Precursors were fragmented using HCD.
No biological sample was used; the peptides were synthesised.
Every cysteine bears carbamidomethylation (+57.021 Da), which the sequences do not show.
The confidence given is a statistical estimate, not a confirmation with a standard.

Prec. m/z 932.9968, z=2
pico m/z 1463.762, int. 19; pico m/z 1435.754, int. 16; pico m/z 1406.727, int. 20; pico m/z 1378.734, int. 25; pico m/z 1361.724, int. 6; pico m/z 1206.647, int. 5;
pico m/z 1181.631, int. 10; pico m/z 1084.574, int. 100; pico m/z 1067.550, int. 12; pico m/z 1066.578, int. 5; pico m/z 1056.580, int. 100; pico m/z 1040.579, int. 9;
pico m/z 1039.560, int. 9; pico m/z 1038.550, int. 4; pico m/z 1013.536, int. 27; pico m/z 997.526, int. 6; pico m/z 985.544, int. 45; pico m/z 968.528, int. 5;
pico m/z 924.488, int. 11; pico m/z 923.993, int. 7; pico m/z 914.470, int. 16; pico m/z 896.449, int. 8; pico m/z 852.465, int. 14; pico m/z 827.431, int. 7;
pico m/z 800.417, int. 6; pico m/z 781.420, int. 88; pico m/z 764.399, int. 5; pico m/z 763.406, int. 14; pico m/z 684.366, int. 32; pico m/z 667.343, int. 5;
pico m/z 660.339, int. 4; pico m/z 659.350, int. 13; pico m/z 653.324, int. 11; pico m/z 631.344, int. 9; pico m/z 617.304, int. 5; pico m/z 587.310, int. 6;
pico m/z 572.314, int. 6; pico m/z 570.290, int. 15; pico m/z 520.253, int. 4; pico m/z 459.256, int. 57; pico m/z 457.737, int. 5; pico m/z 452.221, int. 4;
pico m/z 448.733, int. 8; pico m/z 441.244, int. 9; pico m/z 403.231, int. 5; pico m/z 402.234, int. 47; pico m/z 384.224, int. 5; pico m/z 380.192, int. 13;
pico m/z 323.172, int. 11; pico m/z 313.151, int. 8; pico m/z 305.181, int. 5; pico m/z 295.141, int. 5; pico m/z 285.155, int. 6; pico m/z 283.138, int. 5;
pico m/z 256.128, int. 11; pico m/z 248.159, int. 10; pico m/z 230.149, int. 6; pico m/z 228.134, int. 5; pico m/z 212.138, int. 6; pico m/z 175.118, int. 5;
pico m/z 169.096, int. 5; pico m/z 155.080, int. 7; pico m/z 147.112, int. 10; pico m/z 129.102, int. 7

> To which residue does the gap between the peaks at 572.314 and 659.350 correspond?
Spacing 87.036 -> serine (S), residue mass 87.032.

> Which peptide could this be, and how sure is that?
RSSLQSPASVAPPQGPGTK
Est. probability: 0.99
Other possibilities: none in contention

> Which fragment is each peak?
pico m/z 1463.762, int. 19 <b(15)>; pico m/z 1435.754, int. 16 <a(15)>; pico m/z 1406.727, int. 20 <b(14)>; pico m/z 1378.734, int. 25 <a(14)>; pico m/z 1361.724, int. 6 <?>; pico m/z 1206.647, int. 5 <y(13)>;
pico m/z 1181.631, int. 10 <b(12)>; pico m/z 1084.574, int. 100 <b(11)>; pico m/z 1067.550, int. 12 <b(11)-NH3>; pico m/z 1066.578, int. 5 <b(11)-H2O>; pico m/z 1056.580, int. 100 <a(11)>; pico m/z 1040.579, int. 9 <?>;
pico m/z 1039.560, int. 9 <?>; pico m/z 1038.550, int. 4 <y(11)>; pico m/z 1013.536, int. 27 <b(10)>; pico m/z 997.526, int. 6 <?>; pico m/z 985.544, int. 45 <a(10)>; pico m/z 968.528, int. 5 <?>;
pico m/z 924.488, int. 11 <precursor-NH3^2>; pico m/z 923.993, int. 7 <precursor-H2O^2>; pico m/z 914.470, int. 16 <b(9)>; pico m/z 896.449, int. 8 <b(9)-H2O>; pico m/z 852.465, int. 14 <y(9)>; pico m/z 827.431, int. 7 <b(8)>;
pico m/z 800.417, int. 6 <b(17)-H2O^2>; pico m/z 781.420, int. 88 <y(8)>; pico m/z 764.399, int. 5 <y(8)-NH3>; pico m/z 763.406, int. 14 <y(8)-H2O>; pico m/z 684.366, int. 32 <y(7)>; pico m/z 667.343, int. 5 <y(7)-NH3>;
pico m/z 660.339, int. 4 <?>; pico m/z 659.350, int. 13 <b(6)>; pico m/z 653.324, int. 11 <?>; pico m/z 631.344, int. 9 <?>; pico m/z 617.304, int. 5 <?>; pico m/z 587.310, int. 6 <y(6)>;
pico m/z 572.314, int. 6 <b(5)>; pico m/z 570.290, int. 15 <y(6)-NH3>; pico m/z 520.253, int. 4 <?>; pico m/z 459.256, int. 57 <y(5)>; pico m/z 457.737, int. 5 <b(9)^2>; pico m/z 452.221, int. 4 <?>;
pico m/z 448.733, int. 8 <b(9)-H2O^2>; pico m/z 441.244, int. 9 <y(5)-H2O>; pico m/z 403.231, int. 5 <?>; pico m/z 402.234, int. 47 <y(4)>; pico m/z 384.224, int. 5 <y(4)-H2O>; pico m/z 380.192, int. 13 <PPQG internal>;
pico m/z 323.172, int. 11 <PPQ internal>; pico m/z 313.151, int. 8 <QSP internal>; pico m/z 305.181, int. 5 <y(3)>; pico m/z 295.141, int. 5 <QSP-H2O internal>; pico m/z 285.155, int. 6 <?>; pico m/z 283.138, int. 5 <PQG internal>;
pico m/z 256.128, int. 11 <SPA internal>; pico m/z 248.159, int. 10 <y(2)>; pico m/z 230.149, int. 6 <y(2)-H2O>; pico m/z 228.134, int. 5 <?>; pico m/z 212.138, int. 6 <?>; pico m/z 175.118, int. 5 <?>;
pico m/z 169.096, int. 5 <PA internal>; pico m/z 155.080, int. 7 <GP internal>; pico m/z 147.112, int. 10 <y(1)>; pico m/z 129.102, int. 7 <y(1)-H2O>

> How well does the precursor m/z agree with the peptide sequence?
Compared with the calculated m/z (932.9974), the error amounts to -0.7 ppm.